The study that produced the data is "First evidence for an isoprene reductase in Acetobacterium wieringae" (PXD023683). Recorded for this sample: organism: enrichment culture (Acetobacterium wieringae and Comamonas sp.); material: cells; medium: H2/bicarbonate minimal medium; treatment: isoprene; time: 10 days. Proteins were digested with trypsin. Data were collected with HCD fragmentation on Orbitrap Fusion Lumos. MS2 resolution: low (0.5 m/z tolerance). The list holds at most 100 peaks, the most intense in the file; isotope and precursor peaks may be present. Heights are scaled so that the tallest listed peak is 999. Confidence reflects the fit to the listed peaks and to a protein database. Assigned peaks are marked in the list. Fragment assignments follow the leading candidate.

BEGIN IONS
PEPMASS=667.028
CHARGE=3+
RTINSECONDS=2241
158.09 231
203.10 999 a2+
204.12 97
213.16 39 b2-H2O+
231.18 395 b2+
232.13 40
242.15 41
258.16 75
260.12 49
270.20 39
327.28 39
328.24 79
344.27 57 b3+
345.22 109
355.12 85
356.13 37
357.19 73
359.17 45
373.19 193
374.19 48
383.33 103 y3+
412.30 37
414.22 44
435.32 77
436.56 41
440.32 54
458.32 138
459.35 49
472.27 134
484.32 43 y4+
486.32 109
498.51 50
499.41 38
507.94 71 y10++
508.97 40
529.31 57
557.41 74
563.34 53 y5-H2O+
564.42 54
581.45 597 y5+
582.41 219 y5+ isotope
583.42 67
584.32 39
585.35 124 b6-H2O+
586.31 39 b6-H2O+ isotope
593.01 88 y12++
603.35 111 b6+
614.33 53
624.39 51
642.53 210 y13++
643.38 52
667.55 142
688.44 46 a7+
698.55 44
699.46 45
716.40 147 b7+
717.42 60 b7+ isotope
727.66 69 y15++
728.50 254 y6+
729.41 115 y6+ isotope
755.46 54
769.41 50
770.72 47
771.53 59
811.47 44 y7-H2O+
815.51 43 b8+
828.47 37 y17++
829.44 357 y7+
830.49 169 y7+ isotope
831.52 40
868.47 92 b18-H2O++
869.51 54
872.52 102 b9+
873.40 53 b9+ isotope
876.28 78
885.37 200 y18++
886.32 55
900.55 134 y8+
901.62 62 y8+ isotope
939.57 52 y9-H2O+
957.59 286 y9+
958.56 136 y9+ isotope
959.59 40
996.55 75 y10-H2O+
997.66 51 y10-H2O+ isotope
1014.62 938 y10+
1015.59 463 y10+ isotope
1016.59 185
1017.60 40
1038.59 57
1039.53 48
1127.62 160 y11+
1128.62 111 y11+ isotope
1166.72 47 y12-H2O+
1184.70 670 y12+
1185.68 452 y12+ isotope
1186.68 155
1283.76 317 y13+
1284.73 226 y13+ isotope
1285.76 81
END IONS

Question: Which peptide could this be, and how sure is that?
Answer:
  MVLDSGIVGLGGATFPTHVK	99%

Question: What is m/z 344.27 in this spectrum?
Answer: m/z 344.27 is identified as b3+, representing the first 3 residues (MVL), charge 1+.

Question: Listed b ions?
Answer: b2, b3, b6, b7, b8 and b9.